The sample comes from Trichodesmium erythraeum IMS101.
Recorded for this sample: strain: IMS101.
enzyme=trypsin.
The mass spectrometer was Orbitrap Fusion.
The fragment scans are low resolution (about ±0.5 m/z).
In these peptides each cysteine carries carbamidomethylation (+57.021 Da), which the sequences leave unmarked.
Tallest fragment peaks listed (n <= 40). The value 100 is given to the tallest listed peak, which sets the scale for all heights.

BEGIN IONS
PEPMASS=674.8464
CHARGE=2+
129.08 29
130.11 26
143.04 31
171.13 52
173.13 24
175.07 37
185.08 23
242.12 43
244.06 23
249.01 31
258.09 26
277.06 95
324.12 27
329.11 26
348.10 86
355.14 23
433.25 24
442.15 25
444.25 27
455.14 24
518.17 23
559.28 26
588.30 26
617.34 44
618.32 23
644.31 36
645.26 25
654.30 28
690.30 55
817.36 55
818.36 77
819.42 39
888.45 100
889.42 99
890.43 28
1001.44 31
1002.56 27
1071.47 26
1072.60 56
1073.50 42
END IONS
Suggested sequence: FEAIAAEVQTNR
Match confidence: confident, 99%
PTMs: none | Theoretical neutral mass: 1347.6783 Da | Share of listed intensity explained: 41% | Backbone bonds with an ion: 7 of 11 | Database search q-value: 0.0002 | Organism: Trichodesmium erythraeum | Measured neutral mass: 1347.678 Da | Residues the ladder does not order: F1-E2, A6-E7, Q9-N11
Fragment assignments: 175.07 = y1; 518.17 = y4; 617.34 = y5; 817.36 = y7; 888.45 = y8; 1001.44 = y9; 1072.60 = y10; 277.06 = b2; 348.10 = b3; 249.01 = a2; 433.25 = a4; 618.32 = y5 isotope; 1073.50 = y10 isotope